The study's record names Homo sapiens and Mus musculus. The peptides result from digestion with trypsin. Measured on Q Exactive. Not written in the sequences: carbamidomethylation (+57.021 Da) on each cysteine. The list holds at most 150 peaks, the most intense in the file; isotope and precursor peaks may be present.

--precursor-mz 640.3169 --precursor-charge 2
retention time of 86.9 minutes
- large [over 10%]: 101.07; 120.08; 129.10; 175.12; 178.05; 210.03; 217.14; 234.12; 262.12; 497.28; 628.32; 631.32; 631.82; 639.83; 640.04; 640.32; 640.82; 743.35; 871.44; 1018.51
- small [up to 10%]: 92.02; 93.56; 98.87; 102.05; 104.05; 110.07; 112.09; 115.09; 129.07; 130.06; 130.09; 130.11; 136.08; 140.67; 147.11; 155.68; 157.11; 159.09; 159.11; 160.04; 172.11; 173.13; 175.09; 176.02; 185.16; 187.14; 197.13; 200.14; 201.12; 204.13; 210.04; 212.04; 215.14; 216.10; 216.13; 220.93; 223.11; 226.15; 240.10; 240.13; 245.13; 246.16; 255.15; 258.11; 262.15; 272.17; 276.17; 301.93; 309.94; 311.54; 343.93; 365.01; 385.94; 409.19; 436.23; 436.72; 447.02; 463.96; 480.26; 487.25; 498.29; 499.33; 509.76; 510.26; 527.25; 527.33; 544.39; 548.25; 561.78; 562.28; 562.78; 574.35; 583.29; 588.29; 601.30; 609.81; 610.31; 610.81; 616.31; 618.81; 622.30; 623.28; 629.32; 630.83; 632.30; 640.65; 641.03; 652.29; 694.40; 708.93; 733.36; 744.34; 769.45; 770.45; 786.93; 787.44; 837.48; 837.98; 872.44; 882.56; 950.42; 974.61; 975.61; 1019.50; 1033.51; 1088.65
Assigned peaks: y1 +R = 175.12, y2 +P = 272.17, y4 +PQ = 497.28, y5 +M = 628.32, y6 +D = 743.35, y7 +K = 871.44, y7++ = 436.23, y8 +F = 1018.51, y8++ = 509.76, y9++ +F = 583.29, b2 +NF = 262.12, b3 +F = 409.19, y1-H2O = 157.11, y2-NH3 = 255.15, y4-NH3 = 480.26, a2 = 234.12, precursor++ = 640.32, immonium Q = 101.07, immonium M = 104.05, immonium R-NH3 = 112.09, immonium F = 120.08, y7++ isotope = 436.72, y4 isotope = 498.29, y8++ isotope = 510.26, y5 isotope = 629.32, precursor++ isotope = 640.82, y7 isotope = 872.44
Matches: {"NFFKDMPQPR": "99%"}
Mods: none | Share of listed intensity explained: 38% | Bond coverage: 8 of 9 | Species: Homo sapiens | Observed mass: 1278.619 Da